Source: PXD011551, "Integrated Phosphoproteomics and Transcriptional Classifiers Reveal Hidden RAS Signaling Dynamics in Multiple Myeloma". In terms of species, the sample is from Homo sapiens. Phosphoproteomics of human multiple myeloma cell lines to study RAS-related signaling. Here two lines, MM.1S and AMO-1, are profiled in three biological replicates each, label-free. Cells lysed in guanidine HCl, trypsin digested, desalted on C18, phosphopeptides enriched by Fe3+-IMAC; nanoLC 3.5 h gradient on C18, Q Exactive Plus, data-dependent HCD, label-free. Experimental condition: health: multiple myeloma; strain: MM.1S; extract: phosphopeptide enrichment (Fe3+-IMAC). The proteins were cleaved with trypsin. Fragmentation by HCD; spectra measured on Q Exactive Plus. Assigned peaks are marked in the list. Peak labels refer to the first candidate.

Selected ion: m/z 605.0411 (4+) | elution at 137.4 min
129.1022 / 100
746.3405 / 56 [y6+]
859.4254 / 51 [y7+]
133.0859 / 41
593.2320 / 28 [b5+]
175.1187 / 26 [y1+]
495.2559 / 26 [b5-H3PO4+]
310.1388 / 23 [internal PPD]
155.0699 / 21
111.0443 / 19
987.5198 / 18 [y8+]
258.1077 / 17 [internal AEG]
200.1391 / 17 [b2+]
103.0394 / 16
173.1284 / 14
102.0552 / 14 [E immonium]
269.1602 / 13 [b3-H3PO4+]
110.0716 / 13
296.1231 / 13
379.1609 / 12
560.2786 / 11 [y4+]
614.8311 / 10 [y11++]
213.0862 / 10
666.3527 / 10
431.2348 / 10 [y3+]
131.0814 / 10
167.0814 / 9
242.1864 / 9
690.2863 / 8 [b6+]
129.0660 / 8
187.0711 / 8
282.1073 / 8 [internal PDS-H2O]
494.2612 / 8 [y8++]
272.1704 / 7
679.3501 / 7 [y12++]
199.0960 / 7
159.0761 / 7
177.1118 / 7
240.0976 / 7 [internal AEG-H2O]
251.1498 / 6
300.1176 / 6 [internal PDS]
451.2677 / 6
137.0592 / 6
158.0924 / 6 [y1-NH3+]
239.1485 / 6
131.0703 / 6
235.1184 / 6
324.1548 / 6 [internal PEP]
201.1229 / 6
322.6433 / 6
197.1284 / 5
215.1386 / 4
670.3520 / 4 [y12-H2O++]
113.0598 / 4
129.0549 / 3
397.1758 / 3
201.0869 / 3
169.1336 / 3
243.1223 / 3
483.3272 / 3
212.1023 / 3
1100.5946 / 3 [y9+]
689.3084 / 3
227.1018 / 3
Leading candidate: KAS[+79.9663]PEPPDSAEGALKLGEEQQR
Probability: 0.99
Mods: phosphorylation on S3 | Precursor mass error: +3.4 ppm | Share of listed intensity explained: 47% | Organism: Homo sapiens | Measured neutral mass: 2416.135 Da